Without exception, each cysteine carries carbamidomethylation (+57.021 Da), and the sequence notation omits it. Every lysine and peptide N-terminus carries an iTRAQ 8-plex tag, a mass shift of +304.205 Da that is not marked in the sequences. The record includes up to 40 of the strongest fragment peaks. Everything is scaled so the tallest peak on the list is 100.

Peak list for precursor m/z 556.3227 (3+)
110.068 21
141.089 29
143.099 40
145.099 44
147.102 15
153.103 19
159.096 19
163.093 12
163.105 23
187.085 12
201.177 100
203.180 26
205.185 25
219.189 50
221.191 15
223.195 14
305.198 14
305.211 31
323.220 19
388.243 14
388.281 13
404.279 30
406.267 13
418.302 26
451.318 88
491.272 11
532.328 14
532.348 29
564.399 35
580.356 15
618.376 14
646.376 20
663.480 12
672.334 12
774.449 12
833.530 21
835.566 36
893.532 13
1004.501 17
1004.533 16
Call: LNNQN[Deamidated]DVLK (strong, 95%)
Formula: C58[13C]14H123N19[15N]2O23
Calculated monoisotopic mass: 1665.9511 Da
Share of listed intensity explained: 27%
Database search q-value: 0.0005
Organism: Arachis hypogaea
Residues whose order the peaks leave open: N5-D6
Peak identities: 451.318 = y1 | 564.399 = y2 | 532.348 = b2 | 418.302 = b1 | 646.376 = b3 | 1004.501 = b6 | 618.376 = a3 | 893.532 = y5 | 774.449 = b4 | 663.480 = y3

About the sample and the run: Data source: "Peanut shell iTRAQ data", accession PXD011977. The sample was prepared from Arachis hypogaea. Sample conditions: run type: fraction series; material: shell; extract: high-pH reversed-phase peptide fraction; itraq channels: mixed treatment conditions. Protease for the digest: trypsin. Instrument of acquisition: TripleTOF 5600.